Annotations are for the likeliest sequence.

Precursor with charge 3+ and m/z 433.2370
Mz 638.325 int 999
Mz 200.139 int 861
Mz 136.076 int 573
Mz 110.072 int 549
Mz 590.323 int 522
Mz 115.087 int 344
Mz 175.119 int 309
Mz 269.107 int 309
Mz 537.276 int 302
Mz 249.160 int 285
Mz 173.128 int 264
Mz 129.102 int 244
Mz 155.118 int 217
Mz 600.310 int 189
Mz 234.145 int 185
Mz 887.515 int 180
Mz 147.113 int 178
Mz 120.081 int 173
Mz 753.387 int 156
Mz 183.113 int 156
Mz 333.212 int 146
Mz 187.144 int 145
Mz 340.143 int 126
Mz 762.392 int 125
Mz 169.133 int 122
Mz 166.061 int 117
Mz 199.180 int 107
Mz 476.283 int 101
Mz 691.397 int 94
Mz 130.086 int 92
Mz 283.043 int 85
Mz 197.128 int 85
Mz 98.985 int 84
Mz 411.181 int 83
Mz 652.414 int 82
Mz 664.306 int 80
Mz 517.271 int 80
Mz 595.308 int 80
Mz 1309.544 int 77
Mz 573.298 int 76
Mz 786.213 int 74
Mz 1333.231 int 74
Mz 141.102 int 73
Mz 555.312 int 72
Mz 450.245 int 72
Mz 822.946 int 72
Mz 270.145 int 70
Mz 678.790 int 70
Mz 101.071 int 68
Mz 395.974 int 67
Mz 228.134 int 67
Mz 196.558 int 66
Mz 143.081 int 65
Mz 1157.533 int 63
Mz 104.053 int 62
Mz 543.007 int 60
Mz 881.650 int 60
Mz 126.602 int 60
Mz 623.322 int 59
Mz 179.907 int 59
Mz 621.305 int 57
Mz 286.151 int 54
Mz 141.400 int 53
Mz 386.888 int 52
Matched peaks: 147.113 (y1 +K) | 234.145 (y2 +S) | 333.212 (y3 +V) | 691.397 (y7) | 887.515 (y9 +PV) | 143.081 (b2 +AA) | 411.181 (b4 +MH) | 129.102 (y1-H2O) | 130.086 (y1-NH3) | 115.087 (a2) | 104.053 (imm(M)) | 110.072 (imm(H))
Peptide candidates:
* AAMHPVTSGLVSK [very high]
Modifications: none
Formula: C56H96N16O17S
Error: +2.4 ppm
Intensity explained: 21%
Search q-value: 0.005
From protein: Leukotriene A(4) hydrolase (LTA4H, A0A671UFN3)
Organism: Sparus aurata
Order not shown by the fragments: M3-H4, P5-V6, T7-L10

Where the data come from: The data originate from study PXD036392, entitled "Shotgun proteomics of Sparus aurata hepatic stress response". organism=Sparus aurata. The sample: material: liver; trial: net handling; time: 45 days. Enzyme used for proteolysis: trypsin. MS used: Q Exactive.